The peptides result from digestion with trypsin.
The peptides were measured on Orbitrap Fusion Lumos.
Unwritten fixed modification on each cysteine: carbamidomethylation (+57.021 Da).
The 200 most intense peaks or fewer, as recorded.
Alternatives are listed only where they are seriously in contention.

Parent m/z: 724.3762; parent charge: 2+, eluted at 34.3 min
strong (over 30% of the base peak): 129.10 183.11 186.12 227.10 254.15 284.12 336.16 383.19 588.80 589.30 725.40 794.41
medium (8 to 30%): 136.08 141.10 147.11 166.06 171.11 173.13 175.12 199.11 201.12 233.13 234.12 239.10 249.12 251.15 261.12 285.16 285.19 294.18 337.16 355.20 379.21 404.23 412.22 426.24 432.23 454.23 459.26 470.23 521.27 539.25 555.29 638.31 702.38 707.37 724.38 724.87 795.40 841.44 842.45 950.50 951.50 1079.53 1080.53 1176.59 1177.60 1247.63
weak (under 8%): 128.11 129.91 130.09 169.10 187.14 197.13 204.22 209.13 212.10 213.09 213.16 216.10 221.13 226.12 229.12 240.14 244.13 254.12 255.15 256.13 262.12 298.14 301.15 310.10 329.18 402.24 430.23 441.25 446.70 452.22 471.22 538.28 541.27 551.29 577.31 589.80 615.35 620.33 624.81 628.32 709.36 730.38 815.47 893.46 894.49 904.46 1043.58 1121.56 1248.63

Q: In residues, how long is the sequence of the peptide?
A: The peptide has 15 residues.

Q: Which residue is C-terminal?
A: Residue: glycine (G).

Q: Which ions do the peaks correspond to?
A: y2 +YG (239.10) | y3 +P (336.16) | y5 +GK (521.27) | y7 +SV (707.37) | y8 +S (794.41) | y10 +GV (950.50) | y11 +E (1079.53) | y12 +P (1176.59) | y12++ (588.80) | y13 +A (1247.63) | b2 +VT (201.12) | b2-H2O (183.11) | b3-H2O (254.15) | a2 (173.13) | prec++ (724.38) | GVS-H2O internal (226.12) | GVS internal (244.13) | PEG internal (284.12) | VGK internal (285.19) | APE internal (298.14) | PEGV internal (383.19) | PEGVS internal (470.23) | Y immonium (136.08) | b3-H2O iso1 (255.15) | y3 iso1 (337.16) | y12++ iso1 (589.30) | y12++ iso2 (589.80) | y8 iso1 (795.40) | y10 iso1 (951.50) | y11 iso1 (1080.53) | y12 iso1 (1177.60) | y13 iso1 (1248.63)

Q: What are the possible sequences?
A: {"VTAPEGVSSVGKPYG": "very strong"}

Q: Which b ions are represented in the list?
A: b2.